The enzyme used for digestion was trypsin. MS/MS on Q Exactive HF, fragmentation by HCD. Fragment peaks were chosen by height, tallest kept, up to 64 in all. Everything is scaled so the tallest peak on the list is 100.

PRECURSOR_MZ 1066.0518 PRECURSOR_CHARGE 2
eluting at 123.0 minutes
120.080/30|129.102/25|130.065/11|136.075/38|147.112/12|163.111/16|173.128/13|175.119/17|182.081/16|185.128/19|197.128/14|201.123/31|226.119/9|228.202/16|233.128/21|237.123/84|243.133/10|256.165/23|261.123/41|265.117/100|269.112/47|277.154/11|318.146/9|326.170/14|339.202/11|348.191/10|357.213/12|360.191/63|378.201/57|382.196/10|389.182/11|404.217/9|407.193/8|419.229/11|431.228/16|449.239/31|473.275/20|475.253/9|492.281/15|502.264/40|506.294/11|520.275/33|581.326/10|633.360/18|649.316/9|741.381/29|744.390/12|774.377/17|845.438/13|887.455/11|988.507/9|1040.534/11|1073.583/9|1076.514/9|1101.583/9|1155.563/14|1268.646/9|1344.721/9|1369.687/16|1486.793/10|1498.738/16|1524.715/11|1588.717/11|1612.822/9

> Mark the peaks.
imm. Y	136.075
IS-CO internal	173.128
y1	182.081
LA internal	185.128
IS internal	201.123
PY-CO internal	233.128
a2	237.123
LE internal	243.133
LAA internal	256.165
PY internal	261.123
b2	265.117
y2	269.112
YL internal	277.154
YLA internal	348.191
b3-H2O	360.191
b3	378.201
y3	382.196
YLAA internal	419.229
b4-H2O	431.228
b4	449.239
PYVI internal	473.275
a5	492.281
b5-H2O	502.264
b5	520.275
b6	633.360
y6	741.381
b14²⁺	744.390
b8-H2O	845.438
y9	1040.534
y10	1155.563
y11	1268.646
y12	1369.687
y13	1498.738

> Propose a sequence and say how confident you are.
TYLAALETLDNGKPYVISY
Probability correct: 0.99